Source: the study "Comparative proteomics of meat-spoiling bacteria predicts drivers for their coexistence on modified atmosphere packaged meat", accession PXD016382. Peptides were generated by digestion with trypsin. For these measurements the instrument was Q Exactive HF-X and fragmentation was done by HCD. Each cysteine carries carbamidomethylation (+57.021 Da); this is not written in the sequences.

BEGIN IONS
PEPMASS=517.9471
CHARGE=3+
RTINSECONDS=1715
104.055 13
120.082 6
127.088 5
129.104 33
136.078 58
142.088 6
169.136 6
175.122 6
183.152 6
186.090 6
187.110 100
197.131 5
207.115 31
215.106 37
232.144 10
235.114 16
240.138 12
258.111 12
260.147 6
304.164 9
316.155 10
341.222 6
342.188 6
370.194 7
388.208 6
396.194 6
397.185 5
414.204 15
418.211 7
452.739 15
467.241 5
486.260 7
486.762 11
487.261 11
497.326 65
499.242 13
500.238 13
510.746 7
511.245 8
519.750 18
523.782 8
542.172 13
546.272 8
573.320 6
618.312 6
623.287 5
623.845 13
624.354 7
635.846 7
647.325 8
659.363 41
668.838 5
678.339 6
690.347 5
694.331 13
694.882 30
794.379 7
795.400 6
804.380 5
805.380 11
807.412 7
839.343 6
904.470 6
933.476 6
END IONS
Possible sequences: {"YAATVLKDKEEER": "99%"}
Modifications: none
Elemental formula: C67H110N18O24
Calculated mass: 1550.7940 Da
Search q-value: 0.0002
Residues whose order the peaks leave open: K9-E11
Fragment matches: 136.078 imm Y | 175.122 y1 | 207.115 a2 | 235.114 b2 | 304.164 y2 | 467.241 y7(2+) | 523.782 y8(2+) | 573.320 y9(2+) | 623.845 y10(2+) | 659.363 y11(2+) | 690.347 y5 | 694.882 y12(2+) | 805.380 y6 | 933.476 y7
Another precursor seems to contribute: MPIAGGNTM(ox)K, charge 2, m/z 518.26; its peaks: 342.188 b3 | 623.287 y6 | 694.331 y7 | 807.412 y8 | 904.470 y9